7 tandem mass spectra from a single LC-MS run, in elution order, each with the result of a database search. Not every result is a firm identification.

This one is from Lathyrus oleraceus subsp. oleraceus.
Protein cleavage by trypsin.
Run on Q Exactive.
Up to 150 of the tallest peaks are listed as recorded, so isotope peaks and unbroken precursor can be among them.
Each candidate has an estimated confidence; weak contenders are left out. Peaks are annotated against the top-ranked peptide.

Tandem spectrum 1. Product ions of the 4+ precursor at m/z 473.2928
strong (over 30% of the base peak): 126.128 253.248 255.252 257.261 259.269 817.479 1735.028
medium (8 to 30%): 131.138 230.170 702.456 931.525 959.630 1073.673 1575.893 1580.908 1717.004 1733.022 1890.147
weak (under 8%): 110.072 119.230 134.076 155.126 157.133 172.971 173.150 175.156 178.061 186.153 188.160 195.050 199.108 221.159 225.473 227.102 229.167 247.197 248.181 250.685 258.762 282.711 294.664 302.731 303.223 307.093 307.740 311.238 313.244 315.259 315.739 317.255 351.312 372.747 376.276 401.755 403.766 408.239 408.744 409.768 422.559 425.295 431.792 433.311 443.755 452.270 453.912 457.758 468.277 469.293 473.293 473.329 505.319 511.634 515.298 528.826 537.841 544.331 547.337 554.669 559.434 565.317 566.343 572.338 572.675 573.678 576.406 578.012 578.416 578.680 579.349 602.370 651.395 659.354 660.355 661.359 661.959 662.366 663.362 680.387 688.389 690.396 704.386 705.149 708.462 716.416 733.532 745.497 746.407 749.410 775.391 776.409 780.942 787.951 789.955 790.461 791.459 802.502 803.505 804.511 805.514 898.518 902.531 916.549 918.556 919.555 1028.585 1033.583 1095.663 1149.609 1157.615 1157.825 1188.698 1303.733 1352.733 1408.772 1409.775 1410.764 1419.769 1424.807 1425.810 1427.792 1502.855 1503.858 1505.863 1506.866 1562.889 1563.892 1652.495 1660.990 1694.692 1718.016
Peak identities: 126.128 reporter ion, 131.138 reporter ion, 230.170 cleaved tag, 376.276 y1, 431.792 y3++, 457.758 b4-NH3++, 473.293 parent++++, 528.826 y5-NH3++, 559.434 a1, 702.456 b2, 733.532 y2, 817.479 b3, 931.525 b4, 959.630 y4, 1028.585 b5, 1073.673 y5, 1157.615 b6, 1188.698 y6, 1303.733 y7, 1890.147 parent
Best hit: (tmt)-K(tmt)DDNPEK(tmt)K(tmt)
Confidence in the match: 99%
Precursor mass error: +1.4 ppm; Share of listed intensity explained: 30%; Order not fixed by the main ion series: none

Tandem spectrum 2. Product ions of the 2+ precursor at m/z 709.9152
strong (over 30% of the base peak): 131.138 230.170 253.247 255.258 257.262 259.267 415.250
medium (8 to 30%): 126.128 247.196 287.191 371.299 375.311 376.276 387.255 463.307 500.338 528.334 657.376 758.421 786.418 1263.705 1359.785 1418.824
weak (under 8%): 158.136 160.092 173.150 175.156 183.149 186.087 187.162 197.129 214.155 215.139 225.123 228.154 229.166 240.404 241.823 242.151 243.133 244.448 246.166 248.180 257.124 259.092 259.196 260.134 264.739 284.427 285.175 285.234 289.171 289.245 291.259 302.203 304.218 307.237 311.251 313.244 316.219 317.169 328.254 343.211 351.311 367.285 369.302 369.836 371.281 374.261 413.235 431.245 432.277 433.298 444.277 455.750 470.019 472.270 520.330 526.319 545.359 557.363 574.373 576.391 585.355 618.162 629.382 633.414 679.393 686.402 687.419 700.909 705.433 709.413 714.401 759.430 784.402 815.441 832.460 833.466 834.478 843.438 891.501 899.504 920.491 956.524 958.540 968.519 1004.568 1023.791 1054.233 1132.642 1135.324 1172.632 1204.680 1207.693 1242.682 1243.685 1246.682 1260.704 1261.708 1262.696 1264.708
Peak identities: 126.128 reporter ion, 131.138 reporter ion, 230.170 cleaved tag, 259.196 a1, 287.191 b1, 376.276 y1, 463.307 y2, 500.338 a4, 528.334 b4, 557.363 a5, 576.391 y3, 585.355 b5, 686.402 a6, 687.419 y4-H2O, 700.909 parent-H2O++, 705.433 y4, 714.401 b6, 815.441 a7, 834.478 y5, 843.438 b7, 891.501 y6, 956.524 b8, 1132.642 y9, 1418.824 parent
Best hit: (tmt)-GAIGGEELSK(tmt)
Confidence in the match: 60%
Close rivals: (tmt)-GAGIGEELSK(tmt) (prob. 30%)
These differ by one swap of neighbours.

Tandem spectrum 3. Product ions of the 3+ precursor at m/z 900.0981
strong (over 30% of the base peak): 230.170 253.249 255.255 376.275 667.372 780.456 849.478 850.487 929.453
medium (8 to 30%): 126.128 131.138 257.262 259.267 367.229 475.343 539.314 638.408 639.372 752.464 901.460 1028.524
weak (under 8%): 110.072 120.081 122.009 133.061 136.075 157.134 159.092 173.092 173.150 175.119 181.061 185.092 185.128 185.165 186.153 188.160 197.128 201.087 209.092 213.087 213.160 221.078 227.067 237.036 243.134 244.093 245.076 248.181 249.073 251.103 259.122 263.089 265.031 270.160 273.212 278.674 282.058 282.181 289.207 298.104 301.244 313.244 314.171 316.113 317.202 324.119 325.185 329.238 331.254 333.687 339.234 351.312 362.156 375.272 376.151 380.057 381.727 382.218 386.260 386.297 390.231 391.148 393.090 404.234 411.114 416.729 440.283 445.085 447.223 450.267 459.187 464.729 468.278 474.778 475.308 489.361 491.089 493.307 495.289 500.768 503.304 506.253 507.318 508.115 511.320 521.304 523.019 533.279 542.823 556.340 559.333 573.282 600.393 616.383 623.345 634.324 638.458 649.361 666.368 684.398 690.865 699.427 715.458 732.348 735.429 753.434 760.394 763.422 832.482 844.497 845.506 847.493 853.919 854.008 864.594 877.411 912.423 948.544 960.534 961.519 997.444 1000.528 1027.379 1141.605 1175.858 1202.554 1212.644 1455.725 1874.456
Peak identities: 110.072 H immonium, 126.128 reporter ion, 131.138 reporter ion, 136.075 Y immonium, 157.134 int. LA-CO, 173.092 int. TA, 185.092 int. PD-CO, 185.128 int. LA, 185.165 int. VL-CO, 201.087 int. AE, 213.087 int. PD, 213.160 int. VL, 221.078 int. C[+45.9877]V-CO, 227.067 int. ED-H2O, 230.170 cleaved tag, 237.036 int. DC[+45.9877]-CO, 244.093 int. DQ, 245.076 int. ED, 249.073 int. C[+45.9877]V, 263.089 int. LC[+45.9877], 265.031 int. DC[+45.9877], 270.160 b3++, 298.104 int. AED-H2O, 314.171 int. LAE, 316.113 int. AED, 325.185 b4-H2O++, 339.234 a1, 362.156 int. LC[+45.9877]V, 367.229 b1, 376.151 int. PDY, 376.275 y1, 380.057 int. DC[+45.9877]D, 381.727 b5-H2O++, 382.218 b5-NH3++, 391.148 int. QLC[+45.9877], 393.090 int. C[+45.9877]DQ, 440.283 a2, 450.267 b2-H2O, 468.278 b2, 475.343 y2, 506.253 b7-NH3++, 508.115 int. DC[+45.9877]DQ, 511.320 a3, 521.304 b3-H2O, 539.314 b3, 638.408 y3, 649.361 b4-H2O, 667.372 b4, 735.429 y4-H2O, 752.464 a5, 753.434 y4, 780.456 b5, 832.482 y5-H2O, 901.460 a6, 912.423 b6-NH3, 929.453 b6, 960.534 y6-H2O, 961.519 y6-NH3, 1000.528 a7, 1028.524 b7, 1141.605 b8, 1212.644 b9
Best hit: [+229.1629]-HTAQLC[+45.9877]VLAEDC[+45.9877]DQPDYVK[+229.1629]
Confidence in the match: 90%

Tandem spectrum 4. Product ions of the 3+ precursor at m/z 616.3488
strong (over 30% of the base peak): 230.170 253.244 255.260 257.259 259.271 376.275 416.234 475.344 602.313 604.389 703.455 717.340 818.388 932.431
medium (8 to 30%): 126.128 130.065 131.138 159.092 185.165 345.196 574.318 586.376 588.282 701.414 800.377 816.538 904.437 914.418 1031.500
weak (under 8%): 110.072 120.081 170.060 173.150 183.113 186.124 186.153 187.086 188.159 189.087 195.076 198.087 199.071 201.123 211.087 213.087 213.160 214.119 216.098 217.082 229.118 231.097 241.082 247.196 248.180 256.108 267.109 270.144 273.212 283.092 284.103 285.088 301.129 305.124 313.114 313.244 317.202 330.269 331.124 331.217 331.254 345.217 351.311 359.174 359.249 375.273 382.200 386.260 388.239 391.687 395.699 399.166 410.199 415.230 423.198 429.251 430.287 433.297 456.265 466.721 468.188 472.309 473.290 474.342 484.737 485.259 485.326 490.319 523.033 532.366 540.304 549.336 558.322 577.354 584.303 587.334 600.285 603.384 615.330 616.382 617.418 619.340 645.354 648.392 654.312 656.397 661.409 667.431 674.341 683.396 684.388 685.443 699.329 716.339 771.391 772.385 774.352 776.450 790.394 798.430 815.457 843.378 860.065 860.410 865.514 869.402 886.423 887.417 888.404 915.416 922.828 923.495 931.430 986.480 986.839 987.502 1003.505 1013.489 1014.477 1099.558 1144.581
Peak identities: 126.128 reporter ion, 131.138 reporter ion, 159.092 W immonium, 185.165 int. VL-CO, 186.124 int. NV-CO, 189.087 int. DT-CO, 198.087 int. TN-H2O, 199.071 int. DT-H2O, 201.123 int. VE-CO, 213.160 int. VL, 214.119 int. NV, 216.098 int. TN, 217.082 int. DT, 229.118 int. VE, 230.170 cleaved tag, 313.114 int. DTN-H2O, 317.202 a1, 331.124 int. DTN, 345.196 b1, 359.249 y1-NH3, 376.275 y1, 388.239 a2, 416.234 b2, 475.344 y2, 574.318 a3, 584.303 b3-H2O, 586.376 y3-H2O, 602.313 b3, 604.389 y3, 685.443 y4-H2O, 699.329 b4-H2O, 703.455 y4, 717.340 b4, 790.394 a5, 800.377 b5-H2O, 816.538 y5, 818.388 b5, 904.437 a6, 914.418 b6-H2O, 915.416 b6-H2O 13C, 932.431 b6, 1003.505 a7, 1013.489 b7-H2O, 1014.477 b7-NH3, 1031.500 b7, 1144.581 b8
Best hit: (tmt)-DAWDTNVLVEVK(tmt)
Confidence in the match: 99%
Precursor mass error: +0.2 ppm; Share of listed intensity explained: 69%; Order not fixed by the main ion series: none

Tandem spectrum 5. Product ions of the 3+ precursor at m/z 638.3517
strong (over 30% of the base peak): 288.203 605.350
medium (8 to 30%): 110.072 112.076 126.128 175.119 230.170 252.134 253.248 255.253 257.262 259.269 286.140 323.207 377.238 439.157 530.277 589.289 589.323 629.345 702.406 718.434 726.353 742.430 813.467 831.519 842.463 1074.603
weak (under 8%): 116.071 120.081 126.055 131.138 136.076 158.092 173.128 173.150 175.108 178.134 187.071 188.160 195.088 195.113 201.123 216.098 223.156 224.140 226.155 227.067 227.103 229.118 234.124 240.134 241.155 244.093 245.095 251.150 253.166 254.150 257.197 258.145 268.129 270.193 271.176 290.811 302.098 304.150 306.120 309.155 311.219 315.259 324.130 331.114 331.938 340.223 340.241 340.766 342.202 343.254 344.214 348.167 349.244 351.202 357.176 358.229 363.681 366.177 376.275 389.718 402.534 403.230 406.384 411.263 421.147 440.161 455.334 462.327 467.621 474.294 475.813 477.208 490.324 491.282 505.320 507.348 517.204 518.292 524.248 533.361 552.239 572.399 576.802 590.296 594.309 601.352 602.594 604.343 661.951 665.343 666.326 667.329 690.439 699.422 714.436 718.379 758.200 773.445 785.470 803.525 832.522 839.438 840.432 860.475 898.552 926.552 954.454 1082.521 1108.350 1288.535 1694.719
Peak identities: 110.072 H immonium, 120.081 F immonium, 126.128 reporter ion, 131.138 reporter ion, 158.092 y1-NH3, 175.119 y1, 187.071 int. GE, 195.088 int. HG, 201.123 int. LD-CO, 216.098 int. QD-CO, 223.156 int. LH-CO, 229.118 int. LD, 230.170 cleaved tag, 244.093 int. QD, 245.095 int. QD 13C, 251.150 int. LH, 270.193 y2-H2O, 271.176 y2-NH3, 288.203 y2, 302.098 int. GED, 306.120 int. HGE-H2O, 324.130 int. HGE, 342.202 int. LDI, 349.244 a1, 357.176 int. LQD, 363.681 y6++, 366.177 int. DLH, 377.238 b1, 403.230 y3, 439.157 int. HGED, 440.161 int. HGED 13C, 462.327 a2, 490.324 b2, 589.289 y5, 590.296 y5 13C, 605.350 b3, 690.439 a4, 718.434 b4, 726.353 y6, 803.525 a5, 831.519 b5, 832.522 b5 13C, 839.438 y7, 1074.603 b7, 1082.521 y9
Best hit: (tmt)-FLDILQDLHGEDIR
Confidence in the match: 99%
Precursor mass error: +3.9 ppm; Share of listed intensity explained: 52%; Order not fixed by the main ion series: Q6-D7, G10-E11

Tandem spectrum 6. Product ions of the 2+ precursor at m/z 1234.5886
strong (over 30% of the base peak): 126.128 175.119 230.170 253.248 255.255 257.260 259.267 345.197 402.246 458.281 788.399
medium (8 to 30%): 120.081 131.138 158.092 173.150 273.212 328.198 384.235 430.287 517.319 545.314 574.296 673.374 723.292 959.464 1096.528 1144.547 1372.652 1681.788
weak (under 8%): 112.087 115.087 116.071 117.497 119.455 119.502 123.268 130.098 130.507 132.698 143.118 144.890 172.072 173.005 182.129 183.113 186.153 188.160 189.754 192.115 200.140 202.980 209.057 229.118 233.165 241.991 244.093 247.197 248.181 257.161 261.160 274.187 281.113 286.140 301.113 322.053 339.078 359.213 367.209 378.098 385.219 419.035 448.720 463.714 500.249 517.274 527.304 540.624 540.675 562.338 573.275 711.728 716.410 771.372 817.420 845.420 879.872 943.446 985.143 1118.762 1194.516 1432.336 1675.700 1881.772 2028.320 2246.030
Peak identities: 112.087 R-NH3 immonium, 120.081 F immonium, 126.128 reporter ion, 131.138 reporter ion, 158.092 y1-NH3, 172.072 int. GN, 175.119 y1, 229.118 int. LD, 230.170 cleaved tag, 233.165 int. IF-CO, 244.093 int. QD, 257.161 y2-NH3, 261.160 int. IF, 274.187 y2, 286.140 int. GLD, 301.113 int. QDG, 322.053 int. C[+45.9877]GD, 345.197 b1, 384.235 y3-H2O, 385.219 y3-NH3, 402.246 y3, 430.287 a2, 458.281 b2, 500.249 y4-NH3, 517.274 y4, 517.319 a3, 527.304 b3-H2O, 545.314 b3, 574.296 y5, 673.374 b4, 723.292 y6, 771.372 b5-NH3, 788.399 b5, 817.420 a6, 845.420 b6, 959.464 b7, 1096.528 y9, 1144.547 b9, 1372.652 b11
Best hit: [+229.1629]-DLSQDGNQGLDIFIC[+45.9877]GDQVR
Confidence in the match: 90%

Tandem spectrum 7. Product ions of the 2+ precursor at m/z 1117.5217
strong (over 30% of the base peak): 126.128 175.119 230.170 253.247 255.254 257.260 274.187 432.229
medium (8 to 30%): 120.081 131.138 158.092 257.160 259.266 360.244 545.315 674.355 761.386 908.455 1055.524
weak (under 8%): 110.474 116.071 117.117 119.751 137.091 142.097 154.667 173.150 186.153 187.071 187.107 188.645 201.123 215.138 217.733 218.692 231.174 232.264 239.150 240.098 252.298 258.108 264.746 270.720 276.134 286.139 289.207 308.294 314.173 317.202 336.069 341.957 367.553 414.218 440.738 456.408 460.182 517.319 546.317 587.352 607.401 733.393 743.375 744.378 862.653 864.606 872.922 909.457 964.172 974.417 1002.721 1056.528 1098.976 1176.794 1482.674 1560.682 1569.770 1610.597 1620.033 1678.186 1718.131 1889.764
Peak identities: 120.081 F immonium, 126.128 reporter ion, 131.138 reporter ion, 158.092 y1-NH3, 175.119 y1, 187.071 int. GE, 230.170 cleaved tag, 231.174 cleaved tag 13C, 240.098 int. QE-H2O, 257.160 y2-NH3, 258.108 int. QE, 274.187 y2, 276.134 int. FQ, 286.139 int. GEV, 289.207 a1, 314.173 int. VVD, 317.202 b1, 336.069 int. EC[+45.9877]G, 414.218 b2-H2O, 432.229 b2, 517.319 a3, 545.315 b3, 546.317 b3 13C, 587.352 y5, 674.355 b4, 733.393 a5, 743.375 b5-H2O, 744.378 b5-H2O 13C, 761.386 b5, 908.455 b6, 909.457 b6 13C, 1055.524 b7, 1056.528 b7 13C, 1560.682 y13
Best hit: [+229.1629]-SDIESFFQEC[+45.9877]GEVVDVR
Confidence in the match: 90%